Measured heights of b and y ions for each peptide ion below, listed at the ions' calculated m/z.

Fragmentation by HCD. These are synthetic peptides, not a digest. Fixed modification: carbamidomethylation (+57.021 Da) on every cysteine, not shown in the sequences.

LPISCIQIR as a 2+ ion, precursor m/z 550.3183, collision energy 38
{175.119, 49} y1
{211.144, 39} b2
{288.203, 6} y2
{416.262, 7} y3
{493.776, 18} y8^2
{529.346, 7} y4
{689.376, 11} y5
{776.408, 100} y6
{889.492, 46} y7
{986.545, 16} y8

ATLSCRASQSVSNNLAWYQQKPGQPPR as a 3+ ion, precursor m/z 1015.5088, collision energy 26
{175.119, 4} y1
{272.172, 4} y2
{369.224, 59} y3
{390.230, 7} y7^2
{454.259, 2} y8^2
{497.283, 2} y4
{518.288, 6} y9^2
{554.305, 5} y5
{599.820, 16} y10^2
{651.357, 100} y6
{681.825, 4} b13^2
{689.340, 3} b6
{692.860, 25} y11^2
{728.378, 13} y12^2
{738.847, 18} b14^2
{760.377, 6} b7
{779.452, 20} y7
{784.920, 5} y13^2
{795.389, 21} b15^2
{830.907, 11} b16^2
{841.942, 3} y14^2
{847.409, 4} b8
{898.963, 3} y15^2
{907.511, 13} y8
{923.947, 9} b17^2
{942.479, 4} y16^2
{975.468, 10} b9
{1005.479, 8} b18^2
{1035.569, 28} y9
{1062.500, 5} b10
{1069.508, 4} b19^2
{1133.537, 7} b20^2
{1161.568, 19} b11
{1197.585, 5} b21^2
{1198.633, 29} y10
{1248.600, 4} b12
{1338.651, 12} b24^2
{1362.643, 6} b13
{1384.712, 19} y11
{1455.749, 14} y12
{1476.686, 6} b14
{1589.770, 9} b15
{1660.807, 15} b16
{1846.886, 6} b17

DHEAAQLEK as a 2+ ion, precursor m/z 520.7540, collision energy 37
{147.113, 100} y1
{253.093, 90} b2
{382.136, 20} b3
{389.239, 12} y3
{453.173, 16} b4
{524.210, 20} b5
{652.269, 20} b6
{659.372, 15} y6

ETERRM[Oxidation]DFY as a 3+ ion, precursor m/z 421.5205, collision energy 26
{182.081, 100} y1
{231.098, 1} b2
{329.150, 5} y2
{410.193, 2} b6^2
{452.211, 4} y6^2
{467.706, 83} b7^2
{516.732, 15} y7^2
{541.240, 41} b8^2
{567.256, 25} y8^2

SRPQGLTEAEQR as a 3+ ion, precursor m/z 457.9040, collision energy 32
{175.119, 26} y1
{235.130, 2} b4^2
{244.140, 17} b2
{252.132, 2} y4^2
{263.640, 13} b5^2
{303.178, 53} y2
{320.182, 8} b6^2
{341.193, 1} b3
{367.177, 1} y6^2
{370.706, 11} b7^2
{432.220, 33} y3
{435.227, 2} b8^2
{452.230, 7} y8^2
{469.252, 14} b4
{503.257, 94} y4
{526.273, 100} b5
{632.300, 54} y5
{639.357, 40} b6
{733.348, 64} y6
{740.405, 9} b7
{869.448, 6} b8
{903.453, 3} y8